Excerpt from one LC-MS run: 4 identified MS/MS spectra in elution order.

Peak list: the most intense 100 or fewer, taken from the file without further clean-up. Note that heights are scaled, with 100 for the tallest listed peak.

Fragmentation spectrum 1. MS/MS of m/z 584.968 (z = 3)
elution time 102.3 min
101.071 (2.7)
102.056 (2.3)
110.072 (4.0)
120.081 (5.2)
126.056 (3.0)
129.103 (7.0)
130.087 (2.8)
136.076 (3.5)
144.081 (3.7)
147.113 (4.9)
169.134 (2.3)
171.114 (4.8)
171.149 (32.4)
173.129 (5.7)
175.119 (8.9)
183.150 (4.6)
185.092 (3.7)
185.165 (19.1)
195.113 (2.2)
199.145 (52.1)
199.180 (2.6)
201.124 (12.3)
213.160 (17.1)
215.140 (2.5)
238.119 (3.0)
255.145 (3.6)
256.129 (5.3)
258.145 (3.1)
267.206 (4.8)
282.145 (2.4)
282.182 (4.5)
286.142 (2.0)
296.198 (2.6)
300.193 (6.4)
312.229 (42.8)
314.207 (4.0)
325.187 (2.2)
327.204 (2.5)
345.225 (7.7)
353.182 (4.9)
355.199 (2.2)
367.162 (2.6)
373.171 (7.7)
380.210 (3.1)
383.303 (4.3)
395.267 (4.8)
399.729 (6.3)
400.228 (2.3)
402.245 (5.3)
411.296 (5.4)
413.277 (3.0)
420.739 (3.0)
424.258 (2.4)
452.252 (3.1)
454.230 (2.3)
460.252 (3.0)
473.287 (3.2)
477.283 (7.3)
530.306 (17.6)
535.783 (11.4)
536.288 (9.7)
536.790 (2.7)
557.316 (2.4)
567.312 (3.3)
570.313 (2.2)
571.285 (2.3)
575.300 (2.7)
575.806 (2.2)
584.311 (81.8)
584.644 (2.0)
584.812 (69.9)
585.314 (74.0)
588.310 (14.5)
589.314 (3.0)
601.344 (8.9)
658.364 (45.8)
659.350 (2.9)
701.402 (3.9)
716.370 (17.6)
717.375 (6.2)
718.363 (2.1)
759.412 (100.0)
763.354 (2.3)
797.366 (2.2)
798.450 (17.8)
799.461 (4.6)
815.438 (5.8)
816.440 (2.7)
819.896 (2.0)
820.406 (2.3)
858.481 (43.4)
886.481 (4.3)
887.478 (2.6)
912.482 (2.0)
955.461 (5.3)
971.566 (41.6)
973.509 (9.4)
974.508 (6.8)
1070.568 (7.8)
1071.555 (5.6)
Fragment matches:
y1 +R 175.12
y3 +GL 345.23
y4 +D 460.25
y5 +Q 588.31
y6 +I 701.40
y7 +P 798.45
y7²⁺ 399.73
y8 +N 912.48
b10 955.46
y5-NH3 571.29
y5-NH3²⁺ 286.14
b4-NH3 367.16
a1 101.07
a3 255.15
y7²⁺+i 400.23
y5+i 589.31
Peptide candidates: {"QGPTPTATSNPIQDGLR": 0.90}
Chemical formula: C73H121N23O27 | Bonds covered: 7 of 16 | Organism: Homo sapiens
Looks chimeric with: VVLVTGAGAGLGR (2+, m/z 585.35): b2 199.15, b3 312.23, y4 402.25, b4 411.30, y5 473.29, y6 530.31, y7 601.34, y8 658.36, y9 759.41, y10 858.48, y11 971.57

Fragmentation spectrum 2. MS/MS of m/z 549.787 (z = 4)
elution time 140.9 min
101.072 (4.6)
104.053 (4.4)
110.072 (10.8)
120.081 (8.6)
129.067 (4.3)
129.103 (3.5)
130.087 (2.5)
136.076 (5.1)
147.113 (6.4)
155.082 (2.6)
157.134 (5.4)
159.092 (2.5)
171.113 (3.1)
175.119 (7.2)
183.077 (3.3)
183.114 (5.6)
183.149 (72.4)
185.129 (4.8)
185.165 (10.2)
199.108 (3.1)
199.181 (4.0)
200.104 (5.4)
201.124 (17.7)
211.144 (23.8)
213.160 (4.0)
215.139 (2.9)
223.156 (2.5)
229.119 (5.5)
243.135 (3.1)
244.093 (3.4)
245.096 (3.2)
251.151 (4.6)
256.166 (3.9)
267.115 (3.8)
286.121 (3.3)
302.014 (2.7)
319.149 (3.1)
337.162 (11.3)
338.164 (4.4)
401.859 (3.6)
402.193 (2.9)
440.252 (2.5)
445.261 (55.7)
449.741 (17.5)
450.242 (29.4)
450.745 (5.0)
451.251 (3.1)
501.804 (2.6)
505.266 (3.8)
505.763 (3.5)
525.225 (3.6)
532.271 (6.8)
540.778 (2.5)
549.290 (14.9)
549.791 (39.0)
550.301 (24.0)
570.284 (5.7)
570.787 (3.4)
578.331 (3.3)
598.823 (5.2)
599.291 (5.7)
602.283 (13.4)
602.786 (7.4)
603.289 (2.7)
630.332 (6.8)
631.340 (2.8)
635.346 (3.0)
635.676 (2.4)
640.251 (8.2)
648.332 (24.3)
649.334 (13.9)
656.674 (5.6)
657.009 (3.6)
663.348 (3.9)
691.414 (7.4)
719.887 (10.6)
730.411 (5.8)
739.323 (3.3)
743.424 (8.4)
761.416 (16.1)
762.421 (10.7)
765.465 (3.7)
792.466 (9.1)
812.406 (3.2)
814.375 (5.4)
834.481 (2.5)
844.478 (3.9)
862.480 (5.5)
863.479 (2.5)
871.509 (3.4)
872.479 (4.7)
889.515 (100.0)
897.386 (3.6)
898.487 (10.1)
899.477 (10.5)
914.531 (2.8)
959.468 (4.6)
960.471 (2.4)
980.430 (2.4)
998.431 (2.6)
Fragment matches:
y1 +R 175.12
y5 599.29
y7 +NV 812.41
y8 +F 959.47
y10²⁺ +PM[+15.9949] 602.28
y10³⁺ 401.86
y17³⁺ 656.67
b2 +EV 229.12
y10-CH4SO²⁺ 570.28
b8-H2O 862.48
a2 201.12
prec⁴⁺ 549.79
Imm-M 104.05
Imm-H 110.07
Imm-F 120.08
y10³⁺+i 402.19
y10-CH4SO²⁺+i 570.79
y10²⁺+i 602.79
y10²⁺+2i 603.29
y17³⁺+i 657.01
b8-H2O+i 863.48
y8+i 960.47
Peptide candidates: {"EVPRPLSTLPM[+15.9949]FNVHTGER": 0.90}
Chemical formula: C96H154N28O29S | Bonds covered: 6 of 18 | Organism: Homo sapiens

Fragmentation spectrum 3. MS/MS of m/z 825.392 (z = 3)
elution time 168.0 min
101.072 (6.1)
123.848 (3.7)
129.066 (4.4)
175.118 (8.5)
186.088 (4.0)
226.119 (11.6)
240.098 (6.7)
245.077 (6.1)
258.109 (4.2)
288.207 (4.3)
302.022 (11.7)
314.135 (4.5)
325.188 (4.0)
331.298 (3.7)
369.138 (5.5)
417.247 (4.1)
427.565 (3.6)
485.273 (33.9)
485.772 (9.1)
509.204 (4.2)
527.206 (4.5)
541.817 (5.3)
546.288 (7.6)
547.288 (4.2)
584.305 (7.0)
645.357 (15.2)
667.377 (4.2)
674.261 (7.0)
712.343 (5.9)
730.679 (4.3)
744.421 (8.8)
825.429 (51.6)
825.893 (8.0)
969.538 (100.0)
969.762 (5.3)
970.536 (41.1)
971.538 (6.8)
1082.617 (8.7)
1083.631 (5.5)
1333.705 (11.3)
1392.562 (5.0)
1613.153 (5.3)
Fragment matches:
y1 +R 175.12
y2 +L 288.21
y3 +E 417.25
y4 +E 546.29
y5 +V 645.36
y6 +V 744.42
y8 +PQ 969.54
y8²⁺ 485.27
y9 +L 1082.62
y9²⁺ 541.82
b2 +EQ 258.11
b6 674.26
b13 1392.56
b2-H2O 240.10
b3-H2O 369.14
b5-H2O 527.21
int GQ 186.09
int PQ 226.12
int DE 245.08
int PQV 325.19
Imm-Q 101.07
y8²⁺+i 485.77
y4+i 547.29
y8+i 970.54
y8+2i 971.54
Peptide candidates: {"EQEGTESTTDEGQLPQVVEELR": 0.90}
Chemical formula: C101H164N28O44 | Bonds covered: 10 of 21 | Organism: Homo sapiens

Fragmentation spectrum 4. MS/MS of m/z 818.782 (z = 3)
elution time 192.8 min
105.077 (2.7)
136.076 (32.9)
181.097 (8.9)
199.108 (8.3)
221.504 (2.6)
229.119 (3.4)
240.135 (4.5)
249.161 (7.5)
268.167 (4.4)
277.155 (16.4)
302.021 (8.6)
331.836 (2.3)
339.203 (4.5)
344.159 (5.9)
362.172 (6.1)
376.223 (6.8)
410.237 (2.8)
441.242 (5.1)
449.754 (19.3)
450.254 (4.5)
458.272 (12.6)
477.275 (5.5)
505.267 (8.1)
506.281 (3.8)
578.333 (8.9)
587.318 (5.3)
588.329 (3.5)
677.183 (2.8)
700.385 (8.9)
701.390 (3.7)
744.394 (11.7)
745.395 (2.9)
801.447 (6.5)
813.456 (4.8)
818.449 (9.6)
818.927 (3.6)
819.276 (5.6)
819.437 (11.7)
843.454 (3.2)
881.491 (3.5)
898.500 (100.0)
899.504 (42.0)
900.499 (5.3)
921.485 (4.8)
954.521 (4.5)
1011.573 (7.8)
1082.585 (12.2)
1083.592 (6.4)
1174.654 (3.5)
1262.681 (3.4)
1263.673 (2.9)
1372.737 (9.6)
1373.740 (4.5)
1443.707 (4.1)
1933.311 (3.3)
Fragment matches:
y4 458.27
y5 +E 587.32
y6 +L 700.39
y7 +T 801.45
y8 +P 898.50
y8²⁺ 449.75
y9 +I 1011.57
y10 +Y 1174.65
y12 +PT 1372.74
b2 +LY 277.16
b3 +V 376.22
b4 +E 505.27
b7 +PAA 744.39
b9 +PL 954.52
b11 +GA 1082.59
y4-NH3 441.24
b13-H2O 1262.68
a2 249.16
int PT-H2O 181.10
int PT 199.11
int VE 229.12
int PAA 240.14
int PLG 268.17
int APLG 339.20
int PTY-H2O 344.16
int PTY 362.17
Imm-Y 136.08
y8²⁺+i 450.25
y6+i 701.39
b7+i 745.40
y8+i 899.50
b11+i 1083.59
y12+i 1373.74
Peptide candidates: {"LYVEPAAPLGAPTYIPTLEPVSR": 0.99}
Chemical formula: C115H180N26O33 | Bonds covered: 13 of 22 | Organism: Homo sapiens

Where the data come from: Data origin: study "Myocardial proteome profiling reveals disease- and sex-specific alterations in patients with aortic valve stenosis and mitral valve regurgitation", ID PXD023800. Organism: Homo sapiens. Recorded for this sample: run type: pooled QC; method: Q Exactive HF-X, label-free data-dependent acquisition, unfractionated. Peptides were produced with trypsin as the protease. Fragmentation was done with HCD.